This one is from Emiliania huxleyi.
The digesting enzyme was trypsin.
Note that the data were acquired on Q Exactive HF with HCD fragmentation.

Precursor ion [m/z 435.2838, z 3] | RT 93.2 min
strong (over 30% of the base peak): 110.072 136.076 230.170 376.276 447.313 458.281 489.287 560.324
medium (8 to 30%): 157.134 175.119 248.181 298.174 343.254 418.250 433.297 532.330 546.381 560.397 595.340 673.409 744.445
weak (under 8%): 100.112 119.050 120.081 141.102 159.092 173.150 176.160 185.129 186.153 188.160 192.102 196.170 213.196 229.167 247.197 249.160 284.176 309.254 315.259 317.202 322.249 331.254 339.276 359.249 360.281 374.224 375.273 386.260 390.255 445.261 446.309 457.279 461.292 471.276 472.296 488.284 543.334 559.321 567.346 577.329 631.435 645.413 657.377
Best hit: [+229.1629]-STAAIAIAK[+229.1629]
Estimated confidence: 99%
Mods: a TMT 6/10/11-plex tag on the N-terminus and a TMT 6/10/11-plex tag on K9 | Elemental formula: C53[13C]8H108N12[15N]2O16 | Calculated mass: 1302.8277 Da | Error: +1.4 ppm | Share of listed intensity explained: 58% | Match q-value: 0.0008 | Measured neutral mass: 1302.830 Da
Ion assignments:
  376.276 y1+
  447.313 y2+
  560.397 y3+
  631.435 y4+
  317.202 b1+
  418.250 b2+
  489.287 b3+
  560.324 b4+
  673.409 b5+
  744.445 b6+
  359.249 y1-NH3+
  471.276 b3-H2O+
  390.255 a2+
  461.292 a3+
  532.330 a4+
  645.413 a5+
  157.134 int(AI-CO)
  185.129 int(AI)
  230.170 whole tag